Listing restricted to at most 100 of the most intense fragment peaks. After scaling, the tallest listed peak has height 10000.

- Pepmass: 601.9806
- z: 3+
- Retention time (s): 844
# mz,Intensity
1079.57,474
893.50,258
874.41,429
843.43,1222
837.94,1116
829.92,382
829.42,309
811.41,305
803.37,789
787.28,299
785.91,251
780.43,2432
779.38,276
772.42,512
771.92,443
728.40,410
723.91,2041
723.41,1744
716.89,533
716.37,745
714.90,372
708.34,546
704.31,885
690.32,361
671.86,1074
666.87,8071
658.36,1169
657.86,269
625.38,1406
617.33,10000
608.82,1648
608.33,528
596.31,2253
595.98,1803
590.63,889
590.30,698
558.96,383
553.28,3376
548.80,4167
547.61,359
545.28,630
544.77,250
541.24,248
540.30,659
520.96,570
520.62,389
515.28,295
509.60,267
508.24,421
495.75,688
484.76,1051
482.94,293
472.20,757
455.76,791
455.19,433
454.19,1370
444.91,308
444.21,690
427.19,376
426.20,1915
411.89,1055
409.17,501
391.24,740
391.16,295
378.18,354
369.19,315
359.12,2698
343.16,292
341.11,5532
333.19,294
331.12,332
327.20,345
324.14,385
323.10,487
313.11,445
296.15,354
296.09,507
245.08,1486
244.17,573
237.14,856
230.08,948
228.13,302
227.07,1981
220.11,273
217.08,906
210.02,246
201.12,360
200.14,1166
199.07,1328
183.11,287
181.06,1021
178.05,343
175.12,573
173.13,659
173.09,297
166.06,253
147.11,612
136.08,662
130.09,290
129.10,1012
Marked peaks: 129.10 [y1-H2O], 130.09 [y1-NH3], 147.11 [y1], 200.14 [NL-CO internal], 217.08 [a2], 227.07 [b2-H2O], 228.13 [NL internal], 230.08 [DN internal], 237.14 [VH internal], 244.17 [y2], 245.08 [b2], 296.15 [HW-CO internal], 324.14 [HW internal], 331.12 [a3], 341.11 [b3-H2O], 343.16 [DNL internal], 359.12 [b3], 391.24 [y6^2], 444.21 [a4], 454.19 [b4-H2O], 455.76 [y7^2], 472.20 [b4], 520.62 [y12^3], 520.96 [y12^3 M+1], 548.80 [y8^2], 558.96 [y13^3], 595.98 [parent-H2O^3], 596.31 [parent-H2O^3 M+1], 608.33 [y9-H2O^2], 608.82 [y9-NH3^2], 617.33 [y9^2], 625.38 [y5], 657.86 [y10-H2O^2], 658.36 [y10-NH3^2], 666.87 [y10^2], 690.32 [b6-H2O], 714.90 [y11-NH3^2], 723.41 [y11^2], 723.91 [y11^2 M+1], 771.92 [y12-NH3^2], 772.42 [y12-NH3^2 M+1], 780.43 [y12^2], 837.94 [y13^2], 893.50 [y7-NH3], 1079.57 [y8-NH3]
Putative peptide: EDNLVHWERPQRPK (near certain)
Chemical formula: C79H122N26O23
Share of listed intensity explained: 67%
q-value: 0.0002
From protein: Pregnancy zone protein (PZP, P20742)
Taxon: Homo sapiens

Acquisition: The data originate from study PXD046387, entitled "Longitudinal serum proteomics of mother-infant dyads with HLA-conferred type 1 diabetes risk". Source species: Homo sapiens. Sample details: material: serum; clinical group: HLA-conferred type 1 diabetes risk; time: time of delivery. The digestion used trypsin. Note that the data were acquired on Q Exactive HF with HCD fragmentation.